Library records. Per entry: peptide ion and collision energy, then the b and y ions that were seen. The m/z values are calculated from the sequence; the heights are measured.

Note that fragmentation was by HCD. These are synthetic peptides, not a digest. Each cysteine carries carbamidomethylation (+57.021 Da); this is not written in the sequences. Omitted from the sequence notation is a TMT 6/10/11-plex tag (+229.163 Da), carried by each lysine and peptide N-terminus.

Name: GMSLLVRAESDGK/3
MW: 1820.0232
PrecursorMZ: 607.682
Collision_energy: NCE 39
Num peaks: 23
287.192 20 b1
376.276 24 y1
418.232 15 b2
433.297 97 y2
493.805 15 b7^2
505.264 42 b3
529.323 5 b8^2
548.324 22 y3
593.844 11 b9^2
602.348 8 y9^2
618.348 100 b4
635.356 43 y4
637.360 4 b10^2
658.890 20 y10^2
694.874 54 b11^2
702.406 10 y11^2
723.385 5 b12^2
731.432 85 b5
764.399 18 y5
830.501 23 b6
835.436 35 y6
1057.639 4 b8
1186.682 4 b9

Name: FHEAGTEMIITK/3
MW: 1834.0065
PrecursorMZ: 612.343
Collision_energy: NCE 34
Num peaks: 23
257.652 2 b2^2
322.174 5 b3^2
357.692 6 b4^2
376.276 23 y1
386.203 8 b5^2
436.727 13 b6^2
477.323 61 y2
482.291 3 y6^2
501.248 100 b7^2
514.298 6 b2
566.768 39 b8^2
590.407 64 y3
623.310 5 b9^2
643.340 6 b3
703.492 18 y4
714.377 6 b4
771.399 5 b5
834.532 8 y5
872.446 3 b6
963.575 3 y6
1001.489 12 b7
1132.529 9 b8
1245.614 3 b9

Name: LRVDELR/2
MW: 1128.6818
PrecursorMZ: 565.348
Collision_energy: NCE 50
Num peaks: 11
175.119 100 y1
288.203 63 y2
343.254 20 b1
357.229 27 b4^2
417.246 20 y3
499.355 9 b2
532.273 3 y4
598.424 5 b3
631.341 6 y5
713.451 21 b4
842.493 2 b5

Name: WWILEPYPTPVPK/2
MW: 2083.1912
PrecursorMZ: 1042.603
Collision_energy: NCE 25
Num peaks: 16
376.276 3 y1
416.250 10 b1
473.328 72 y2
602.329 11 b2
669.450 20 y4
715.413 24 b3
828.497 26 b4
867.550 28 y6
957.540 100 b5
1127.666 90 y8
1217.656 24 b7
1256.709 17 y9
1369.793 13 y10
1415.756 8 b9
1482.877 4 y11
1611.877 20 b11

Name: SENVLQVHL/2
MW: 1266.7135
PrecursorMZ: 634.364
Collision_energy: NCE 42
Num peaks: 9
269.161 65 y2
317.202 8 b1
368.229 4 y3
446.245 17 b2
560.288 77 b3
659.356 100 b4
772.440 58 b5
900.499 40 b6
999.567 5 b7

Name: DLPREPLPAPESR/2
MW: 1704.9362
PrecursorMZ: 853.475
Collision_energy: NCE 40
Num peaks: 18
175.119 69 y1
262.151 75 y2
345.197 100 b1
458.281 42 b2
488.246 16 y4
574.337 7 b8^2
576.312 5 y10^2
609.856 6 b9^2
624.838 18 y11^2
656.336 22 y6
681.380 80 y12^2
711.435 7 b4
840.478 11 b5
866.473 47 y8
995.516 14 y9
1218.704 6 b9
1361.754 5 y12
1531.832 10 b12

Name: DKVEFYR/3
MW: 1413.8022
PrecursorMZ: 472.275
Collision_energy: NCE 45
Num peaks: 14
175.119 100 y1
338.182 13 y2
345.197 37 b1
351.731 33 b2^2
401.265 28 b3^2
465.787 59 b4^2
485.251 32 y3
535.813 8 y6^2
539.321 4 b5^2
614.293 12 y4
702.455 2 b2
713.362 11 y5
801.523 1 b3
930.566 2 b4

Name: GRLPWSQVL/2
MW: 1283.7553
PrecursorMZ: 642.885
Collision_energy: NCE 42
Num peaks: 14
132.102 23 y1
231.170 22 y2
327.218 6 b4^2
420.258 27 b5^2
443.293 32 b2
446.261 5 y4
463.774 38 b6^2
527.803 100 b7^2
556.377 8 b3
577.338 24 b8^2
729.393 6 y6
839.509 10 b5
926.541 16 b6
1054.599 19 b7

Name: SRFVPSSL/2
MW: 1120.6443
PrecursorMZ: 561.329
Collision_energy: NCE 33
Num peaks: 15
132.102 21 y1
219.134 48 y2
306.166 7 y3
317.202 2 b1
360.224 56 b4^2
403.219 100 y4
408.750 33 b5^2
452.266 51 b6^2
473.303 12 b2
495.782 87 b7^2
502.287 8 y5
620.372 12 b3
719.440 44 b4
903.525 18 b6
990.557 6 b7

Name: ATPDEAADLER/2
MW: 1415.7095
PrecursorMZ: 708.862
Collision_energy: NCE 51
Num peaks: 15
175.119 100 y1
301.207 68 b1
304.162 10 y2
402.255 43 b2
417.246 47 y3
532.273 4 y4
603.310 2 y5
614.335 47 b4
674.347 5 y6
743.377 26 b5
803.389 7 y7
814.414 5 b6
918.416 1 y8
1000.478 2 b8
1015.469 1 y9

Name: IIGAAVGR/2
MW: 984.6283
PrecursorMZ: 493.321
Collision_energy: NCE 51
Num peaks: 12
175.119 95 y1
232.140 21 y2
331.209 9 y3
343.254 86 b1
402.246 6 y4
456.338 31 b2
473.283 4 y5
513.360 100 b3
530.305 14 y6
584.397 78 b4
643.389 11 y7
655.434 13 b5